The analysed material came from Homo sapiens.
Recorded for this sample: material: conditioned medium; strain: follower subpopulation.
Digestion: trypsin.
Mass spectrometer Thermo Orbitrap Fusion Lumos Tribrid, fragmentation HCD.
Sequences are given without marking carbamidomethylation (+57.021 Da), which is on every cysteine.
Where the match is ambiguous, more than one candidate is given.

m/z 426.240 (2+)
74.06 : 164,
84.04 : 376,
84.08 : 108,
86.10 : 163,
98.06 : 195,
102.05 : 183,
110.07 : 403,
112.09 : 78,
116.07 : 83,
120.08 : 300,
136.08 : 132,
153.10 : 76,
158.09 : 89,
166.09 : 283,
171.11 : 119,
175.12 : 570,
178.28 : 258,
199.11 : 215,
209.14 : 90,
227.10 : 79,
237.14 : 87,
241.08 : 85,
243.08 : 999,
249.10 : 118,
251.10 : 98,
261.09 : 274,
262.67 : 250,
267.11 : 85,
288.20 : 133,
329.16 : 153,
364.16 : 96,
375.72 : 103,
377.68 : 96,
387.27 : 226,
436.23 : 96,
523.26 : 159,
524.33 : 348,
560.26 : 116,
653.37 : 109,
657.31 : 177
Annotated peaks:
| m/z | ion |
|---|---|
| 175.12 | y1 +R |
| 288.20 | y2 +L |
| 387.27 | y3 +V |
| 524.33 | y4 +H |
| 262.67 | y4++ |
| 653.37 | y5 +E |
| 375.72 | y6++ +P |
| 199.11 | b2 +TP |
| 158.09 | y1-NH3 |
| 74.06 | a1 |
| 171.11 | a2 |
| 364.16 | int PEH |
| 84.04 | immonium E-H2O |
| 86.10 | immonium L/I |
| 102.05 | immonium E |
| 110.07 | immonium H |
| 112.09 | immonium R-NH3 |
First choice: TPEHVLR
Match confidence: 99%
Chemical formula: C37H62N12O11
Calculated mass: 850.4661 Da
Backbone bonds with an ion: 6 of 6
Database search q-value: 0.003
Protein: Agrin (AGRN, O00468)
Location: 1804-1810
Protein's organism: Homo sapiens
Neutral mass: 850.465 Da
Peptide ends: one end was not made by the enzyme